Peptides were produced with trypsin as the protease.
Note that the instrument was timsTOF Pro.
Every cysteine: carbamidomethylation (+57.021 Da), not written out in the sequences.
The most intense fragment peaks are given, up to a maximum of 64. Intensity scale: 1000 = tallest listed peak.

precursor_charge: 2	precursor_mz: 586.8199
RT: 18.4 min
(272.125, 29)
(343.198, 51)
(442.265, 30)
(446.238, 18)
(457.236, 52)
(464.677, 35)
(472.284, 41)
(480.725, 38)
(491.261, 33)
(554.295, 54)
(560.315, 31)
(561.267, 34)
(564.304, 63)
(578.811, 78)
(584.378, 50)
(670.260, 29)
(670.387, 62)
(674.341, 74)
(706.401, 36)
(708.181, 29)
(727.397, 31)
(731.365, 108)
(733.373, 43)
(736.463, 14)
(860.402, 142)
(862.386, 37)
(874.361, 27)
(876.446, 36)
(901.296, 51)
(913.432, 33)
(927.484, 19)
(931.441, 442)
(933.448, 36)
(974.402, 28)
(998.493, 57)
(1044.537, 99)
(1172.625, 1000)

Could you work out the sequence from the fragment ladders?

The precursor at m/z 586.8199 with charge 2+ has a neutral mass of 1171.625 Da.

y series, C-terminal end first, starting from the mass of water plus a proton (19.018):
y ion 446.238: +427.220 = residues not identified by this step
y ion 561.267: +115.029 = D
y ion 674.341: +113.074 = L/I
y ion 731.365: +57.024 = G
y ion 860.402: +129.037 = E
y ion 931.441: +71.039 = A
y ion 1044.537: +113.096 = L/I
Last y -> MH+ (whole peptide): 128.10 = K

b fragments, read from the N-terminus, starting with one proton (1.007):
b ion 442.265: +441.258 = residues not identified by this step
b ion 727.397: +285.132 = perhaps E + R, or V + W (order unknown)
Last b -> MH+ - H2O (whole peptide): 427.22 = residues not identified by this step

Together the steps give KLAEGLD[427.220], with each open stretch written as its mass. L stands for leucine or isoleucine, which have the same mass.

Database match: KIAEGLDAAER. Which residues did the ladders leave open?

427.220: AAER, 427.218 by calculation
Total: 1171.620 Da calculated, 1171.625 Da from the precursor.

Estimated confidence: 0.99
Explained peaks: 446.238 is y4, 561.267 is y5, 674.341 is y6, 731.365 is y7, 860.402 is y8, 931.441 is y9, 1044.537 is y10, 442.265 is b4, 727.397 is b7, 272.125 is y5-H2O++, 913.432 is y9-H2O, 1172.625 is precursor